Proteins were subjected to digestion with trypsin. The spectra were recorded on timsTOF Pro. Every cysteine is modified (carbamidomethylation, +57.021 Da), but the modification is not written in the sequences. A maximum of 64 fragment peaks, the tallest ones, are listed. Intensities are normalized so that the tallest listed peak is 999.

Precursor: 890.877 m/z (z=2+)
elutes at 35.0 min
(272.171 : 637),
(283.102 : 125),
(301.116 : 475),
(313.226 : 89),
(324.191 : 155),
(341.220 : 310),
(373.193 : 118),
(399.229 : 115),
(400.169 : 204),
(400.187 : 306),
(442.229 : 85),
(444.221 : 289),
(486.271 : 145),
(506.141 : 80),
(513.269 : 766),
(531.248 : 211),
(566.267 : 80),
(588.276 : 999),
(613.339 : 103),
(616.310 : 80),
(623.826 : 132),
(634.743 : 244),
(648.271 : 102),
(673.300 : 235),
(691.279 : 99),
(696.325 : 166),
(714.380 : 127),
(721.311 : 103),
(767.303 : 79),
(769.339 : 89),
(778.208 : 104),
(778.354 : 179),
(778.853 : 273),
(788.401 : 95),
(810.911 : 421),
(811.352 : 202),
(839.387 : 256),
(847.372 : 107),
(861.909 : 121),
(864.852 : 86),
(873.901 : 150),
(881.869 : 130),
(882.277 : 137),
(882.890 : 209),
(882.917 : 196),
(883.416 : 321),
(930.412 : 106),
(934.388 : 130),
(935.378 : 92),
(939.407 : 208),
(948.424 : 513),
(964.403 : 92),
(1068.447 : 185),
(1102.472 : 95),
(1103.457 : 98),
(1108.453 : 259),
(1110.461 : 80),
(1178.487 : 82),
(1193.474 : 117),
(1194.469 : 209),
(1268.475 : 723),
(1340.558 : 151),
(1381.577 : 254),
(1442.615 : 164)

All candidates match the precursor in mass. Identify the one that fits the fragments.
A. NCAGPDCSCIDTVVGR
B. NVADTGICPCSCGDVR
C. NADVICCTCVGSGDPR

Choose C, NADVICCTCVGSGDPR.

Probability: 99%
Fragment assignments:
* 272.17 = y2+
* 283.10 = b3-H2O+
* 301.12 = b3+
* 373.19 = int. VIC
* 400.19 = b4+
* 444.22 = y4+
* 513.27 = b5+
* 531.25 = y5+
* 588.28 = y6+
* 634.74 = y11++
* 673.30 = b6+
* 691.28 = y12++
* 847.37 = y8+
* 881.87 = parent-H2O++
* 930.41 = y9-H2O+
* 934.39 = b8+
* 948.42 = y9+
* 1108.45 = y10+
* 1193.47 = b10+
* 1268.48 = y11+
* 1381.58 = y12+
Looks chimeric with: NLLTGNTEQDEEYQK, charge 2, m/z 891.42; its peaks: b3+ 341.22, y5+ 696.33, b7+ 714.38, y6+ 811.35, y7+ 939.41, y8+ 1068.45, y11+ 1340.56